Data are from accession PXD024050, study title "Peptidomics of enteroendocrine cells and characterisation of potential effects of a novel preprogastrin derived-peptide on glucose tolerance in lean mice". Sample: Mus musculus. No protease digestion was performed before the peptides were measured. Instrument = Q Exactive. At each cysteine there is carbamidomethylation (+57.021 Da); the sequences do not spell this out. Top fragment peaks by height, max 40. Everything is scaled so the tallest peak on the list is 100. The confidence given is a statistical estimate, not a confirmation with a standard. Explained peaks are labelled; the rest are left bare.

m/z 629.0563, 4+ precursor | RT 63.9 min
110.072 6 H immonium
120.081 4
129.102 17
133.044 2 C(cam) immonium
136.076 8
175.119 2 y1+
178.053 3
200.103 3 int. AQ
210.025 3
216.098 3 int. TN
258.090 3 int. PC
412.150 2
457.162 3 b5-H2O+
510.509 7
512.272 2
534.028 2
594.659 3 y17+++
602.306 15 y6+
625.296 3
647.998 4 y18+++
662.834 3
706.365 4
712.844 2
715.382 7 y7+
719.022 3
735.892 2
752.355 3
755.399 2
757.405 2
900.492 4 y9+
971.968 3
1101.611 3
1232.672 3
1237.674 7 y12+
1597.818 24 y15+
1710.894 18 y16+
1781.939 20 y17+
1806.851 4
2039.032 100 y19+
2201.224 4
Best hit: SGTNDPCALCSLHSIGKIGGAQNR
Confidence in the match: 0.90
PTMs: only the fixed ones
Mass error: +2.0 ppm
Intensity explained: 71%
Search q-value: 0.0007
Protein match: Macrophage migration inhibitory factor (Mif, P34884)
Residues: 51-74
Species: Mus musculus
Precursor neutral mass: 2512.196 Da